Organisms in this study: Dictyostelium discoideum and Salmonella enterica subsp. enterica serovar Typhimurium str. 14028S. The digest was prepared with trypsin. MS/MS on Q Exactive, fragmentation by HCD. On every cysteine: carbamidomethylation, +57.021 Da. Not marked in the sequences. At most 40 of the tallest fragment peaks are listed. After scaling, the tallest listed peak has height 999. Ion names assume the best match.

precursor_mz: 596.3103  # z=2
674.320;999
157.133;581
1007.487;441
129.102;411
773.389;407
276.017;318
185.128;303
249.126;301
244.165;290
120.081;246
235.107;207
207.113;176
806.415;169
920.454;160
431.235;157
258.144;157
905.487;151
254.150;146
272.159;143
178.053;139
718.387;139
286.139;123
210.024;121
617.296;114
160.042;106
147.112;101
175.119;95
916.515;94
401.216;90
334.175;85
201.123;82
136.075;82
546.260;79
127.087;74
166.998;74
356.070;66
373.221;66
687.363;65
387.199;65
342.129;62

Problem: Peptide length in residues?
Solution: The peptide is 12 residues long.

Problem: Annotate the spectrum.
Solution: 175.12 = y1; 431.24 = y4; 546.26 = y5; 617.30 = y6; 674.32 = y7; 773.39 = y8; 387.20 = y8²⁺; 920.45 = y9; 1007.49 = y10; 185.13 = b2; 272.16 = b3; 254.15 = b3-H2O; 401.22 = b4-H2O; 157.13 = a2; 244.17 = a3; 201.12 = internal IS; 207.11 = internal SF-CO; 235.11 = internal SF; 334.18 = internal SFV; 120.08 = immonium F

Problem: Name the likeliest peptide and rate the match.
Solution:
1. AISFVGADQAGR, high

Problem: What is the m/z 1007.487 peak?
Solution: Identity of m/z 1007.487: y10 - the last 10 residues (SFVGADQAGR), charge 1+.